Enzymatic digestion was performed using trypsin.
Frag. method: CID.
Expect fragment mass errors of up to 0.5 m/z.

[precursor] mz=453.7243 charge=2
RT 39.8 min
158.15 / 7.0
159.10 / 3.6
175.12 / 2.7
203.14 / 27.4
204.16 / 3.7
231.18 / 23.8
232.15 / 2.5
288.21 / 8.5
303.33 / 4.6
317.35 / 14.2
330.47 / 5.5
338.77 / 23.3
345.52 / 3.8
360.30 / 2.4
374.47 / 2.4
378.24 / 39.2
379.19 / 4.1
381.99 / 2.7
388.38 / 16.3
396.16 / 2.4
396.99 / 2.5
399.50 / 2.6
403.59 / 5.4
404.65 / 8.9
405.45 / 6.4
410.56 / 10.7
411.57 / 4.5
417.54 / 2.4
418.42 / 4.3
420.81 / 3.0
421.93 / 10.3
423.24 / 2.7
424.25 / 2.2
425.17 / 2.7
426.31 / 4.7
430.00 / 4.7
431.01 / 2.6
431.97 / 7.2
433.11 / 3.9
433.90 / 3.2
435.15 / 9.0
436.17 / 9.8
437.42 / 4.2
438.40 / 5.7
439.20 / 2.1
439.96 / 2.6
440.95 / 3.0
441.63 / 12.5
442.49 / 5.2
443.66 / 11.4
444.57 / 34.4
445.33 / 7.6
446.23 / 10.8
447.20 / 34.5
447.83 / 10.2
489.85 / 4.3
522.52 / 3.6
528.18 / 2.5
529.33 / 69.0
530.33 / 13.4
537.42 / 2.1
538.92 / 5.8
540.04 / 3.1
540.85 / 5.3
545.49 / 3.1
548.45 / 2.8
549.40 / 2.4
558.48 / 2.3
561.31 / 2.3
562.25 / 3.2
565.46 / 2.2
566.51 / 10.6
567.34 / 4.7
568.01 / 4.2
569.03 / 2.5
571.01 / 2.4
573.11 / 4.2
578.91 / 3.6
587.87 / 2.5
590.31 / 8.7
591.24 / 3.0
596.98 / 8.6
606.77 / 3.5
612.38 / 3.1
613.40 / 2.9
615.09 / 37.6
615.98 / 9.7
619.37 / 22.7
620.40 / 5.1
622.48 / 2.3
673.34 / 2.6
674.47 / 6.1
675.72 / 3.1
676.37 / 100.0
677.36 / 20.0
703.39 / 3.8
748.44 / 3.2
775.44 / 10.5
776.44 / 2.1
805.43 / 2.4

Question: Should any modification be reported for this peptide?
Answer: Yes, this peptide has oxidation on M3.

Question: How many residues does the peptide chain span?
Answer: A total of 8 residues.

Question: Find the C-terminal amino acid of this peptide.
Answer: Lysine, symbol K.

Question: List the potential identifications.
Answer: MVM(+15.99)PDIGK
Posterior probability: 0.99
Next best: none found

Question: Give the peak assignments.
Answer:
ion	m/z
a2	203.14
b2	231.18
y3	317.35
y6²⁺	338.77
b3	378.24
b3 13C	379.19
y7²⁺	388.38
p-H2O²⁺	444.57
y5	529.33
y5 13C	530.33
b5	590.31
b5 13C	591.24
y6	676.37
y6 13C	677.36
b6	703.39
y7	775.44
y7 13C	776.44

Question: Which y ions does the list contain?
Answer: y3, y5, y6 and y7.

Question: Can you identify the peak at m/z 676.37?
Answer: m/z 676.37 is due to y6, that is, the last 6 residues (MPDIGK), charge 1+.